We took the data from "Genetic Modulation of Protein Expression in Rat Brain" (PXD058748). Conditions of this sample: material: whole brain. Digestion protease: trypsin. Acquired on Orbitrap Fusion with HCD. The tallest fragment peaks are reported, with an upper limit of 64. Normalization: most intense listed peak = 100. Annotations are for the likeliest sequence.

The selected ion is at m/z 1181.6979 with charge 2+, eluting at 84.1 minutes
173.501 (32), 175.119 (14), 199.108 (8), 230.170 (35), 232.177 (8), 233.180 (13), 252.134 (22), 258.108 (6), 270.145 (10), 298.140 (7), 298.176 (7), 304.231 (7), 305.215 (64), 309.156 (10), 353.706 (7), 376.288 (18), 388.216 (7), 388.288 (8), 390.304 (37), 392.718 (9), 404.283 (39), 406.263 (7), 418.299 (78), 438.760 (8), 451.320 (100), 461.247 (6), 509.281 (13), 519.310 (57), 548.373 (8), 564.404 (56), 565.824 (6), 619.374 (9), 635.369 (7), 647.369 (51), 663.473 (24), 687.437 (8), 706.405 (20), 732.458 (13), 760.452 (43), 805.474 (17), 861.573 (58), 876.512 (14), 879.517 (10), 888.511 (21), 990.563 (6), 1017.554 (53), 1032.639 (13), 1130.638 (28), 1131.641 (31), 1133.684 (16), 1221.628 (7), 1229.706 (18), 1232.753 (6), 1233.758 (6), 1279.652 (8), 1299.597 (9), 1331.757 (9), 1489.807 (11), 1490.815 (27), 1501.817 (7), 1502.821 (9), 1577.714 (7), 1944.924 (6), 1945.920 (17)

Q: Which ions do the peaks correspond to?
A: 199.11: int. PT, 258.11: int. QE, 298.18: int. PTV, 305.22: tag ion, 376.29: a1, 404.28: b1, 451.32: y1, 519.31: b2, 564.40: y2, 619.37: a3, 647.37: b3, 663.47: y3, 732.46: a4, 760.45: b4, 861.57: y5, 888.51: b5, 1017.55: b6, 1032.64: y7, 1130.64: b7, 1131.64: b7 iso1, 1133.68: y8, 1229.71: b8, 1232.75: y9, 1233.76: y9 iso1, 1501.82: b11, 1502.82: b11 iso1

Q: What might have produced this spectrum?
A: [TMTpro]-VDQIQEIVTGNPTVIK[TMTpro]
Estimated confidence: 0.99